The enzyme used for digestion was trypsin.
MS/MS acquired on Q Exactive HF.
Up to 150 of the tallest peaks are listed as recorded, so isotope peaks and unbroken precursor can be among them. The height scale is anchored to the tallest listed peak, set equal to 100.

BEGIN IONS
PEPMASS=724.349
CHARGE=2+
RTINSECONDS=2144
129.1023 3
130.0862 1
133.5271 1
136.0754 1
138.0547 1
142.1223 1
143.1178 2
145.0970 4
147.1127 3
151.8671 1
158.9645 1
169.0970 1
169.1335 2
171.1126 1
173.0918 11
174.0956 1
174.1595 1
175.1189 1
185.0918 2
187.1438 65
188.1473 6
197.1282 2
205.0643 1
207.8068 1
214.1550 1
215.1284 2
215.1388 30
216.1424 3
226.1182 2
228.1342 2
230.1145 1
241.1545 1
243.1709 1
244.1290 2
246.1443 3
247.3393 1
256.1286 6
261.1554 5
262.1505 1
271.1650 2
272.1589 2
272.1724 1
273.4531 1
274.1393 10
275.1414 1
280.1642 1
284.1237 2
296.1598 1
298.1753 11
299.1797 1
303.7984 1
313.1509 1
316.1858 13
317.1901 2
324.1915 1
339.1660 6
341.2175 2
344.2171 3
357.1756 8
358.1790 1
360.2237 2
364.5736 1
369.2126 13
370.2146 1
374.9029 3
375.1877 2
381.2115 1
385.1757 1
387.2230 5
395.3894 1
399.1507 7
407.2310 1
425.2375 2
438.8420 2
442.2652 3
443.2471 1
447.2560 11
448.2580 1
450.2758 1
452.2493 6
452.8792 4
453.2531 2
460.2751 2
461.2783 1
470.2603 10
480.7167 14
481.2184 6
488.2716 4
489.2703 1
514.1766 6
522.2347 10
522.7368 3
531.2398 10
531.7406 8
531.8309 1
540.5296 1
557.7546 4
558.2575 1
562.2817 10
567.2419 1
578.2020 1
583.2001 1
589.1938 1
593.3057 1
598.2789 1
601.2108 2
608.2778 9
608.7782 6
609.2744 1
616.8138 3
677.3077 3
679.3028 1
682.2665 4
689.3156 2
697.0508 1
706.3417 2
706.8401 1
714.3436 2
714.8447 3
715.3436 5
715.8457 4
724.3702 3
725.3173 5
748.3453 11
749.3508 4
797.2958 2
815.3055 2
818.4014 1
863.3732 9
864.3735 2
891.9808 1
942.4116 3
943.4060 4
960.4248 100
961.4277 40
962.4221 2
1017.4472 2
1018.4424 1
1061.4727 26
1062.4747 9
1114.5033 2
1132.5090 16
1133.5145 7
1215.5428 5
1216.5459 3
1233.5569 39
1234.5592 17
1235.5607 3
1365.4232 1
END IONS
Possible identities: {"TITATPDADDSVNK": "confident, 99%"}
Modifications: none | Chemical formula: C59H98N16O26 | Theoretical neutral mass: 1446.6838 Da | Backbone bonds with an ion: 12 of 13 | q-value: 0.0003
Assigned peaks: y1 at 147.1127, y2 at 261.1554, y3 at 360.2237, y4 at 447.2560, y5 at 562.2817, y6 at 677.3077, y7 at 748.3453, y8 at 863.3732, y9 at 960.4248, y9++ at 480.7167, y10 at 1061.4727, y10++ at 531.2398, y11 at 1132.5090, y12 at 1233.5569, b2 at 215.1388, b3 at 316.1858, b4 at 387.2230, b5 at 488.2716, y1-H2O at 129.1023, y1-NH3 at 130.0862, y2-NH3 at 244.1290, y9-H2O at 942.4116, y9-NH3 at 943.4060, y10-H2O++ at 522.2347, y11-H2O at 1114.5033, y11-H2O++ at 557.7546, y12-H2O at 1215.5428, y12-H2O++ at 608.2778, b2-H2O at 197.1282, b3-H2O at 298.1753, b4-H2O at 369.2126, b5-H2O at 470.2603, a2 at 187.1438, a5 at 460.2751, precursor-H2O++ at 715.3436, int(TA-CO) at 145.0970, int(TA) at 173.0918, int(TAT-H2O) at 256.1286, int(TAT) at 274.1393, int(PDA) at 284.1237, int(PDAD) at 399.1507, int(PDADD) at 514.1766, int(PDADDS) at 601.2108, int(TA) M+1 at 174.0956, a2 M+1 at 188.1473, b2 M+1 at 216.1424, int(TAT) M+1 at 275.1414, b3-H2O M+1 at 299.1797, b3 M+1 at 317.1901, b4-H2O M+1 at 370.2146, y4 M+1 at 448.2580, a5 M+1 at 461.2783, y9++ M+1 at 481.2184, b5 M+1 at 489.2703, y10-H2O++ M+1 at 522.7368, y10++ M+1 at 531.7406, y11-H2O++ M+1 at 558.2575, y12-H2O++ M+1 at 608.7782, y12-H2O++ M+2 at 609.2744, precursor-H2O++ M+1 at 715.8457, y7 M+1 at 749.3508, y8 M+1 at 864.3735, y9 M+1 at 961.4277, y10 M+1 at 1062.4747, y11 M+1 at 1133.5145, y12-H2O M+1 at 1216.5459, y12 M+1 at 1234.5592, y12 M+2 at 1235.5607